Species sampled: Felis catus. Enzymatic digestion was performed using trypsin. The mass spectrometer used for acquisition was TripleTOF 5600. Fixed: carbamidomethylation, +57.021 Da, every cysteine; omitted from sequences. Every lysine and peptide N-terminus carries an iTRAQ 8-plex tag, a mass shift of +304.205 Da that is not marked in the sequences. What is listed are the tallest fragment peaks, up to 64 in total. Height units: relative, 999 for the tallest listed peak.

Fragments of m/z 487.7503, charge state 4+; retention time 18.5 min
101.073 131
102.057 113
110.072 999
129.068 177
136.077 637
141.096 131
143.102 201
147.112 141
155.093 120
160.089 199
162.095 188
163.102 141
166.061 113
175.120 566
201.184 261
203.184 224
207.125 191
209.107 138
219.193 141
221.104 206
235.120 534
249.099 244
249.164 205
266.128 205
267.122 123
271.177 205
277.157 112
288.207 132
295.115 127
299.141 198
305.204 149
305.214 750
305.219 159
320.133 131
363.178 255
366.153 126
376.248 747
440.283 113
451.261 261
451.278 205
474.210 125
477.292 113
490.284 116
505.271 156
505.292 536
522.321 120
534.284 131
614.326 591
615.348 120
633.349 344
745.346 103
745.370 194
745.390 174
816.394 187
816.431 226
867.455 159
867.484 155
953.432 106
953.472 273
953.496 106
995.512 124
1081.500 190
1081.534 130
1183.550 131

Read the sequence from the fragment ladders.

Converting the precursor at m/z 487.7503 (4+) to neutral mass gives 1946.972 Da.

y series (read from the C-terminus; start 19.018, water plus a proton):
y1 175.120: +156.102 = R
y2 288.207: +113.087 = L/I
y3 451.261: +163.054 = Y
y4 614.326: +163.065 = Y
y5 745.370: +131.044 = M
y6 816.394: +71.024 = A
y7 953.472: +137.078 = H
y8 1081.534: +128.062 = Q
MH+ - last y ion: 866.45 = a gap, left open

b series, read from the N-terminus, beginning at a proton (1.007):
b1 376.248: +375.241 = A with the terminal +304.21
b2 505.292: +129.044 = E
b3 633.349: +128.057 = Q
b5 867.455: +234.106 = maybe A + Y, or F + S, or H + P; order not shown
b6 995.512: +128.057 = Q

The steps fix AEQ<234.106>QHAMYYLR, where a mass stands for residues that they leave open. Any L could be I.

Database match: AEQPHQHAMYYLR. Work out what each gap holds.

The gap of 234.106 is PH, calculated 234.112.
Total: 1946.973 Da calculated, 1946.972 Da from the precursor.

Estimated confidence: very strong
Fragment assignments:
imm. H	110.072
intact tag	305.214
b1+	376.248
imm. Y	136.077
y4+	614.326
y1+	175.120
b2+	505.292
internal-PH	235.120
b3+	633.349
y7+	953.472
y3+	451.261
internal-QPH	363.178
y2-NH3+	271.177
y5+	745.370
internal-PH-CO	207.125
y6+	816.394
b5+	867.455
y2+	288.207
y8+	1081.534
b6+	995.512
b3-H2O+	615.348
a2+	477.292